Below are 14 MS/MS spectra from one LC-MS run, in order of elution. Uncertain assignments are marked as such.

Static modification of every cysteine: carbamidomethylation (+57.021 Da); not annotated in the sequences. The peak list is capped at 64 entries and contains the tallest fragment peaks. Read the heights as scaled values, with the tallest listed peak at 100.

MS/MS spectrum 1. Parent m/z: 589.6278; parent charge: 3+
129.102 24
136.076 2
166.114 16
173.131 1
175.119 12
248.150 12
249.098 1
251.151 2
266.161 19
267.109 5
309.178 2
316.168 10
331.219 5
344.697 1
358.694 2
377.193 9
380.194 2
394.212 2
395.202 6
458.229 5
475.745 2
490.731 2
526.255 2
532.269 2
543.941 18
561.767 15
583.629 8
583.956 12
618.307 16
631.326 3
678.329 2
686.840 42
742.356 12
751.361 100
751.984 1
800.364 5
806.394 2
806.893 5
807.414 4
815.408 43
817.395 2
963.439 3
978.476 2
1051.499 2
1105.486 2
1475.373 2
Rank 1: HKEHIAAYGEGNERR (confidence 0.99)
Chemical formula: C74H115N27O24 | Precursor error: +0.4 ppm | Cleavages seen: 11 of 14 | Observed mass: 1765.862 Da | Residues whose order the peaks leave open: G9-E10, G11-E13
Interpreted peaks: 136.076 [imm Y] | 166.114 [y2^2+] | 175.119 [y1] | 248.150 [b2-18] | 249.098 [int EH-18] | 251.151 [int HI] | 266.161 [b2] | 267.109 [int EH] | 316.168 [y5^2+] | 331.219 [y2] | 358.694 [b6^2+] | 377.193 [b3-18] | 380.194 [int EHI] | 394.212 [b7^2+] | 395.202 [b3] | 458.229 [y12^3+] | 475.745 [b8^2+] | 490.731 [y8^2+] | 526.255 [y9^2+] | 532.269 [b4] | 543.941 [y14^3+] | 561.767 [y10^2+] | 583.629 [p-18^3+] | 583.956 [p-17^3+] | 618.307 [y11^2+] | 631.326 [y5] | 678.329 [y12-17^2+] | 686.840 [y12^2+] | 742.356 [y6-18] | 751.361 [y13^2+] | 800.364 [y7-17] | 806.394 [y14-18^2+] | 806.893 [y14-17^2+] | 815.408 [y14^2+] | 817.395 [y7] | 963.439 [y8-17] | 1051.499 [y9] | 1105.486 [y10-17]

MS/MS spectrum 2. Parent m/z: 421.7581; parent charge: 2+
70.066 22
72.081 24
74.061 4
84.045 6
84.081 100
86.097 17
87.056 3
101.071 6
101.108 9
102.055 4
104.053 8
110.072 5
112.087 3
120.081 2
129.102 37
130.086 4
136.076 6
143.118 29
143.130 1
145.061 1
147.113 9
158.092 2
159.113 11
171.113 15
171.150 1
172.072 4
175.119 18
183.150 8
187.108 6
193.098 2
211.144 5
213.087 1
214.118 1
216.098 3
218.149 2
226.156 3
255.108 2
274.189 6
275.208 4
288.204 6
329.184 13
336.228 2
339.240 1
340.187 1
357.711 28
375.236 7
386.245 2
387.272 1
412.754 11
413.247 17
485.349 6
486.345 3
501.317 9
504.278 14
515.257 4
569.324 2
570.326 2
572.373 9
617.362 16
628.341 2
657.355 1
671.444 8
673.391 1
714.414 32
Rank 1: KPLDTLR (confidence 0.70); something unlisted (confidence 0.30)
Observed mass: 841.502 Da
Interpreted peaks: 70.066 [imm P] | 74.061 [imm T] | 84.081 [imm K-17] | 86.097 [imm L/I] | 101.108 [a1] | 112.087 [imm R-17] | 158.092 [y1-17] | 175.119 [y1] | 226.156 [b2] | 288.204 [y2] | 339.240 [b3] | 357.711 [y6^2+] | 412.754 [p-18^2+] | 413.247 [p-17^2+] | 504.278 [y4] | 617.362 [y5] | 714.414 [y6]

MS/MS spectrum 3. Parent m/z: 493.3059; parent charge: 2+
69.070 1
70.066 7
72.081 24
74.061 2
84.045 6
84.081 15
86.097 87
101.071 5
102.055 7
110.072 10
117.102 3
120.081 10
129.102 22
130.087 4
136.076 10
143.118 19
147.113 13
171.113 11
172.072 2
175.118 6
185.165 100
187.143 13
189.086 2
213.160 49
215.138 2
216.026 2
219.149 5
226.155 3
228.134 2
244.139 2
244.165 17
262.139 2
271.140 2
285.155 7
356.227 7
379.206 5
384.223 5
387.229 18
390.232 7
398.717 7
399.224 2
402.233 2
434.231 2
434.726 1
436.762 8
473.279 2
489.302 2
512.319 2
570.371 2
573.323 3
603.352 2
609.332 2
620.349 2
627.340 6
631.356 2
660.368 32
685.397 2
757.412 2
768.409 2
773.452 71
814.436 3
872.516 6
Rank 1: IVLGNVKDK (confidence 0.99)
Chemical formula: C44H80N12O13 | Precursor error: +0.5 ppm | Cleavages seen: 8 of 8 | Observed mass: 984.597 Da | Residues whose order the peaks leave open: none
Interpreted peaks: 72.081 [imm V] | 84.081 [imm K-17] | 86.097 [imm L/I] | 129.102 [y1-18] | 130.087 [y1-17] | 143.118 [int LG-28] | 147.113 [y1] | 171.113 [int LG] | 172.072 [int GN] | 185.165 [a2] | 213.160 [b2] | 262.139 [y2] | 271.140 [int GNV] | 285.155 [int LGN] | 384.223 [int VLGN] | 387.229 [y7^2+] | 390.232 [y3] | 436.762 [y8^2+] | 489.302 [y4] | 603.352 [y5] | 660.368 [y6] | 773.452 [y7] | 872.516 [y8]

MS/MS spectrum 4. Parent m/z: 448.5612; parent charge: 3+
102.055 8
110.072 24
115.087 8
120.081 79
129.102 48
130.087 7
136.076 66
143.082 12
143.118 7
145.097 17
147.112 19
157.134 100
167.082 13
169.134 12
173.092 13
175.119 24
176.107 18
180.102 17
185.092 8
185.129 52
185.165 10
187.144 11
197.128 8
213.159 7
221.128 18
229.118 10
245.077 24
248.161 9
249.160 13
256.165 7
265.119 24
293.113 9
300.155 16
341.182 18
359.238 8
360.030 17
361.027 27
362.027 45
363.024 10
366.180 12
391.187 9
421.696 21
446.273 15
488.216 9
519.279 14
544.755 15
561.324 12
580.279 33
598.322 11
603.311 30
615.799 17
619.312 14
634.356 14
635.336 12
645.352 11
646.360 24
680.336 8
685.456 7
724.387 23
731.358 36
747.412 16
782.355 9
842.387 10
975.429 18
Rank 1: LAALDEPDKKED (confidence 0.99)
Chemical formula: C57H94N14O23 | Precursor error: +0.1 ppm | Cleavages seen: 7 of 11 | Observed mass: 1342.662 Da | Residues whose order the peaks leave open: D5-E6, P7-D8, K10-D12
Interpreted peaks: 102.055 [imm E] | 157.134 [a2] | 185.129 [b2] | 245.077 [y2-18] | 256.165 [b3] | 300.155 [int ALD] | 341.182 [int PDK] | 366.180 [y6^2+] | 391.187 [y3] | 421.696 [y7-18^2+] | 488.216 [y8^2+] | 519.279 [y4] | 544.755 [y9^2+] | 580.279 [y10^2+] | 598.322 [int PDKKE] | 615.799 [y11^2+] | 731.358 [y6] | 842.387 [y7-18] | 975.429 [y8]

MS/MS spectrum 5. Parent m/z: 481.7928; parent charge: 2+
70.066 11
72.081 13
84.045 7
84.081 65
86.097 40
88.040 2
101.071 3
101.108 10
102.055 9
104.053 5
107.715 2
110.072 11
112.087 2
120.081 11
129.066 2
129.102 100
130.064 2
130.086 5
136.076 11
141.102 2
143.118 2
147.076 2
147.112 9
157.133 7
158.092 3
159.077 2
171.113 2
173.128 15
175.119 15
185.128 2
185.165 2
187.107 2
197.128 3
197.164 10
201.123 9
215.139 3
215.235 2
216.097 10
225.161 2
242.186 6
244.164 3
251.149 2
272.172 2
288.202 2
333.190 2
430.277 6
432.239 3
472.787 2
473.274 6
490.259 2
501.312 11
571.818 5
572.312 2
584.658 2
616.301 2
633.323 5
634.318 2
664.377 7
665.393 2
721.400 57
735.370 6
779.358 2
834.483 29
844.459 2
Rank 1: KLGYAAALR (confidence 0.99)
Chemical formula: C44H75N13O11 | Precursor error: +0.2 ppm | Cleavages seen: 7 of 8 | Observed mass: 961.571 Da | Residues whose order the peaks leave open: none
Interpreted peaks: 84.081 [imm K-17] | 86.097 [imm L/I] | 101.108 [a1] | 112.087 [imm R-17] | 136.076 [imm Y] | 158.092 [y1-17] | 175.119 [y1] | 225.161 [b2-17] | 242.186 [b2] | 288.202 [y2] | 430.277 [y4] | 472.787 [p-18^2+] | 501.312 [y5] | 664.377 [y6] | 721.400 [y7] | 834.483 [y8]

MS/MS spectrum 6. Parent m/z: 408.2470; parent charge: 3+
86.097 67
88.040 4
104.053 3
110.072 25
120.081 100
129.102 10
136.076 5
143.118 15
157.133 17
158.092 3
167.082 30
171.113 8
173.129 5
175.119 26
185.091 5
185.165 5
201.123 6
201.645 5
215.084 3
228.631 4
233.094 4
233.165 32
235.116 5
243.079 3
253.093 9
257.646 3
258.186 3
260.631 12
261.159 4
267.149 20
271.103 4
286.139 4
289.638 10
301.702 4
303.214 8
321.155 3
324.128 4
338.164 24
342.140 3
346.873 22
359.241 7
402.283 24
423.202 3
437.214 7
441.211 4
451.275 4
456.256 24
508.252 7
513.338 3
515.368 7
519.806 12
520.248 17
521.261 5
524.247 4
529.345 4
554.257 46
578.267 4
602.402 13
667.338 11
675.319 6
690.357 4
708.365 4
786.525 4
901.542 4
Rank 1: ALHDALSIVKR (confidence 0.99)
Chemical formula: C54H95N17O15 | Precursor error: -0.2 ppm | Cleavages seen: 9 of 10 | Observed mass: 1221.719 Da | Residues whose order the peaks leave open: A1-L2
Interpreted peaks: 86.097 [imm L/I] | 88.040 [imm D] | 110.072 [imm H] | 157.133 [a2] | 158.092 [y1-17] | 175.119 [y1] | 201.645 [y3^2+] | 258.186 [y4^2+] | 301.702 [y5^2+] | 303.214 [y2] | 324.128 [int HDA] | 346.873 [y9^3+] | 402.283 [y3] | 437.214 [b4] | 451.275 [y8^2+] | 508.252 [b5] | 515.368 [y4] | 519.806 [y9^2+] | 602.402 [y5] | 690.357 [b7-18] | 708.365 [b7] | 786.525 [y7] | 901.542 [y8]

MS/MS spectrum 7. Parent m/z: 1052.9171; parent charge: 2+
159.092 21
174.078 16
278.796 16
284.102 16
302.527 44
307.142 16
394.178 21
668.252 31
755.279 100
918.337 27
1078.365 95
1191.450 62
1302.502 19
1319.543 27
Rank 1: WNNDQQQLCYSCNSCK (confidence 0.99)
Chemical formula: C84H125N27O31S3 | Precursor error: -0.0 ppm | Cleavages seen: 8 of 15 | Observed mass: 2103.820 Da | Residues whose order the peaks leave open: W1-Q6, C12-N13, C15-K16
Interpreted peaks: 159.092 [imm W] | 284.102 [b2-17] | 307.142 [y2] | 394.178 [y3] | 668.252 [y5] | 755.279 [y6] | 918.337 [y7] | 1078.365 [y8] | 1191.450 [y9] | 1302.502 [y10-17] | 1319.543 [y10]

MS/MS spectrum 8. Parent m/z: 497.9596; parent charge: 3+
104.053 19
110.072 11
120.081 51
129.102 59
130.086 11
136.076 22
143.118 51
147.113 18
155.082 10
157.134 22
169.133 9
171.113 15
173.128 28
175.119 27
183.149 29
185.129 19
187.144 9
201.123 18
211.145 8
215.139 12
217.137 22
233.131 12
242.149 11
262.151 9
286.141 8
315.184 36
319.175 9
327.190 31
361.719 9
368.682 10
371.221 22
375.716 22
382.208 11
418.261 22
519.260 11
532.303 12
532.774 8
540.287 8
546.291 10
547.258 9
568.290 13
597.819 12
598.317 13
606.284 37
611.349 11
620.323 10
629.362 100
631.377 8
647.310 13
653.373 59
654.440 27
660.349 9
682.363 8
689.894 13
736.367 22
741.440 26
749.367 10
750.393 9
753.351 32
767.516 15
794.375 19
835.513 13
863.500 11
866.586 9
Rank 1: ITRQPGPIPGLNTK (confidence 0.99)
Chemical formula: C66H114N20O19 | Precursor error: +0.0 ppm | Cleavages seen: 7 of 13 | Observed mass: 1490.857 Da | Residues whose order the peaks leave open: R3-G6, G10-T13
Interpreted peaks: 129.102 [y1-18] | 130.086 [y1-17] | 147.113 [y1] | 187.144 [a2] | 215.139 [b2] | 315.184 [y6^2+] | 327.190 [b6^2+] | 375.716 [b7^2+] | 382.208 [int PGLN] | 532.303 [y5] | 611.349 [y6-18] | 629.362 [y6] | 653.373 [b6] | 689.894 [y13^2+]

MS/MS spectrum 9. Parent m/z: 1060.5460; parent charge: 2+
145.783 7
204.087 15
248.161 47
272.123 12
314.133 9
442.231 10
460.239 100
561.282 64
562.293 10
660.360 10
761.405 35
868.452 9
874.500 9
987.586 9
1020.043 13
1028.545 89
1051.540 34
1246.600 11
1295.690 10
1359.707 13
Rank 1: VGDIM[+15.9949]TEENKLITVTPDTK (confidence 0.99)
Chemical formula: C90H154N22O34S | Precursor error: +2.6 ppm | Cleavages seen: 9 of 18 | Observed mass: 2119.077 Da | Residues whose order the peaks leave open: V1-D3, M5-K10, P16-D17, T18-K19
Interpreted peaks: 248.161 [y2] | 272.123 [b3] | 442.231 [y4-18] | 460.239 [y4] | 561.282 [y5] | 660.360 [y6] | 761.405 [y7] | 868.452 [y15^2+] | 874.500 [y8] | 987.586 [y9] | 1028.545 [p-64^2+] | 1051.540 [p-18^2+] | 1246.600 [b11] | 1295.690 [b12-64] | 1359.707 [b12]

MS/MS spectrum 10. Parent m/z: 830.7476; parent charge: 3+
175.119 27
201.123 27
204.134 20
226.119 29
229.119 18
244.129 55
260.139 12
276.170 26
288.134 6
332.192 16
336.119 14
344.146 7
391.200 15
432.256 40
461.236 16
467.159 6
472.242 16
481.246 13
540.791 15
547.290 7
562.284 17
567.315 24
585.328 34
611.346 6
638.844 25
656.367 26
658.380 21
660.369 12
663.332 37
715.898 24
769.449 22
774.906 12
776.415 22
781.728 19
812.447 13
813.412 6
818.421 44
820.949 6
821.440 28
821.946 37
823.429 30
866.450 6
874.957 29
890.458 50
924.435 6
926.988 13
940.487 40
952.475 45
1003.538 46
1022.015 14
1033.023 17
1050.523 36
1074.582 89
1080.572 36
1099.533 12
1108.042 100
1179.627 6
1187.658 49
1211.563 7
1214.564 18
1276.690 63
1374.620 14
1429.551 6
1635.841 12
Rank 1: FKDGYMISSGQPVKEYIDSAVR (confidence 0.99)
Chemical formula: C111H172N28O35S | Precursor error: -2.0 ppm | Cleavages seen: 17 of 21 | Observed mass: 2489.221 Da | Residues whose order the peaks leave open: S9-Q11, S19-V21
Interpreted peaks: 175.119 [y1] | 201.123 [int IS] | 226.119 [int QP] | 229.119 [int ID] | 244.129 [int KD] | 276.170 [b2] | 336.119 [int DGY] | 391.200 [b3] | 432.256 [y4] | 467.159 [int DGYM] | 540.791 [y9^2+] | 547.290 [y5] | 638.844 [y11^2+] | 660.369 [y6] | 774.906 [y14^2+] | 781.728 [y21^3+] | 818.421 [y15^2+] | 823.429 [y7] | 866.450 [y16-17^2+] | 874.957 [y16^2+] | 924.435 [b8-18] | 940.487 [y17^2+] | 952.475 [y8] | 1022.015 [y18^2+] | 1050.523 [y19^2+] | 1080.572 [y9] | 1099.533 [y20-17^2+] | 1108.042 [y20^2+] | 1179.627 [y10] | 1214.564 [b11] | 1276.690 [y11] | 1635.841 [y15]

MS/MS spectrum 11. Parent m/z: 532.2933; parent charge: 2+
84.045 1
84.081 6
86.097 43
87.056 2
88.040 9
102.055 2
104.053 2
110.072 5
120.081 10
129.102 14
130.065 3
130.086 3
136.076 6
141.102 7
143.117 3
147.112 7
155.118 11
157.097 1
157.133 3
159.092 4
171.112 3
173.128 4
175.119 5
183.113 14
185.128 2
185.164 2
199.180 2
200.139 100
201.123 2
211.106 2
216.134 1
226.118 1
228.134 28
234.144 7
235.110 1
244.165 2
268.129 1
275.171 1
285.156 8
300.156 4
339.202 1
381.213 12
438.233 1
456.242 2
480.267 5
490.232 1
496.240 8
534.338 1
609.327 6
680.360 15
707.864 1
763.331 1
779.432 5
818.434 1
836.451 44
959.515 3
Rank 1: NIGVALDFSK (confidence 0.99)
Chemical formula: C48H78N12O15 | Precursor error: +1.0 ppm | Cleavages seen: 8 of 9 | Observed mass: 1062.572 Da | Residues whose order the peaks leave open: N1-I2
Interpreted peaks: 84.081 [imm K-17] | 86.097 [imm L/I] | 87.056 [a1] | 88.040 [imm D] | 120.081 [imm F] | 129.102 [y1-18] | 130.086 [y1-17] | 143.117 [int IG-28] | 147.112 [y1] | 157.097 [int GV] | 157.133 [int AL-28] | 171.112 [int IG] | 185.128 [int AL] | 200.139 [a2] | 211.106 [b2-17] | 216.134 [y2-18] | 228.134 [b2] | 234.144 [y2] | 235.110 [int FS] | 268.129 [b3-17] | 285.156 [b3] | 300.156 [int ALD] | 381.213 [y3] | 438.233 [b5-17] | 496.240 [y4] | 609.327 [y5] | 680.360 [y6] | 779.432 [y7] | 818.434 [y8-18] | 836.451 [y8]

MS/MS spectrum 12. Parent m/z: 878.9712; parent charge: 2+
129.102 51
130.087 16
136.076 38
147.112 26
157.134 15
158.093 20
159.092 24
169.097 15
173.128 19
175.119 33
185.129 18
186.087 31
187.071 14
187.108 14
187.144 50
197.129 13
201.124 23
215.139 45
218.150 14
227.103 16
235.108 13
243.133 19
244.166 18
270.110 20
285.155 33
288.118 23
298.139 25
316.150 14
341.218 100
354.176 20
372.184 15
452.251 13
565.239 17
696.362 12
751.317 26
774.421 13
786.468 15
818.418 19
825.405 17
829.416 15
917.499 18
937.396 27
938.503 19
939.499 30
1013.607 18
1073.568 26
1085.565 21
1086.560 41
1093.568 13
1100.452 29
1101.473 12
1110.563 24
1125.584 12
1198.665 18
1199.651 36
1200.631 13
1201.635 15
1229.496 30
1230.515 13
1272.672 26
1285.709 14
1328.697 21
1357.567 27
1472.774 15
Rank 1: NAVSLAQGVVYWQPPK (confidence 0.99)
Chemical formula: C82H125N21O22 | Precursor error: -1.7 ppm | Cleavages seen: 10 of 15 | Observed mass: 1755.928 Da | Residues whose order the peaks leave open: N1-A2, G8-V10, Y11-Q13
Interpreted peaks: 129.102 [y1-18] | 130.087 [y1-17] | 136.076 [imm Y] | 147.112 [y1] | 158.093 [a2] | 159.092 [imm W] | 186.087 [b2] | 244.166 [y2] | 285.155 [b3] | 341.218 [y3] | 354.176 [b4-18] | 372.184 [b4] | 452.251 [y4-17] | 818.418 [y6] | 1073.568 [y9] | 1085.565 [b11-17] | 1201.635 [y10] | 1272.672 [y11] | 1472.774 [y13]
Probable co-eluting peptide: GETLQEYWWCTER [z=2] - 175.119 [y1] | 187.071 [b2] | 288.118 [b3] | 565.239 [y4] | 751.317 [y5] | 937.396 [y6] | 1229.496 [y8] | 1357.567 [y9]

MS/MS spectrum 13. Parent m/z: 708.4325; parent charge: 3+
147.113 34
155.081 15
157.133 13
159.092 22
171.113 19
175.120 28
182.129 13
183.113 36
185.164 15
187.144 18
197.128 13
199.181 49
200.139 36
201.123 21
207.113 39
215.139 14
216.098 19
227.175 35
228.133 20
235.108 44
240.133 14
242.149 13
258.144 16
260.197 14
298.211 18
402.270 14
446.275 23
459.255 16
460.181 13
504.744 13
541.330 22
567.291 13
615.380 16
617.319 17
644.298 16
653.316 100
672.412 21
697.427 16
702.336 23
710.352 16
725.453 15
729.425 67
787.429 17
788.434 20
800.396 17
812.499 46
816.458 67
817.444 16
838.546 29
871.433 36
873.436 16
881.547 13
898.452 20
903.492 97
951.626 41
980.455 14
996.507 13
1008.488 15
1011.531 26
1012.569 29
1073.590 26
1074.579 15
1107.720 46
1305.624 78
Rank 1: LLALKEGLLVGISSGAAAAAAVK (confidence 0.99)
Chemical formula: C96H171N25O28 | Precursor error: +1.5 ppm | Cleavages seen: 12 of 22 | Observed mass: 2122.276 Da | Residues whose order the peaks leave open: L4-G7, A16-V22
Interpreted peaks: 147.113 [y1] | 199.181 [a2] | 216.098 [int SGA] | 227.175 [b2] | 240.133 [int GIS-18] | 242.149 [int AAV] | 258.144 [int GIS] | 298.211 [b3] | 672.412 [y8] | 725.453 [b7] | 729.425 [y9] | 816.458 [y10] | 838.546 [b8] | 903.492 [y11] | 951.626 [b9] | 1073.590 [y13] | 1107.720 [b11]

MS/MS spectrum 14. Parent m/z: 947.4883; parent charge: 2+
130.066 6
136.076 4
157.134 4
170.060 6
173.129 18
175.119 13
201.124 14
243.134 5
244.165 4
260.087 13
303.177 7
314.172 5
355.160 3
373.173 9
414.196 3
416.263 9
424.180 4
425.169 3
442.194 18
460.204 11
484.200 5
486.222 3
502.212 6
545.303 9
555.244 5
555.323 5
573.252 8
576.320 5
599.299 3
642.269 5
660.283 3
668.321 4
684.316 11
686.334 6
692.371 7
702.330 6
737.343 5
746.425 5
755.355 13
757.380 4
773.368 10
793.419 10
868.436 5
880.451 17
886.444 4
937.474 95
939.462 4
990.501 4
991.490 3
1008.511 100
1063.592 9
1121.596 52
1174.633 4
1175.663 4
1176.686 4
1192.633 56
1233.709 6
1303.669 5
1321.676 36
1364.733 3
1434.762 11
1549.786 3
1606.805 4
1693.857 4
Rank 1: TVAEEMGIGFLGLGFQPK (confidence 0.50); something unlisted (confidence 0.50)
Observed mass: 1892.962 Da
Interpreted peaks: 173.129 [a2] | 201.124 [b2] | 244.165 [y2] | 576.320 [y5] | 746.425 [y7] | 1063.592 [y10] | 1176.686 [y11] | 1233.709 [y12] | 1364.733 [y13] | 1693.857 [y16]

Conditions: Proteolysis: trypsin. Acquired on Q Exactive HF.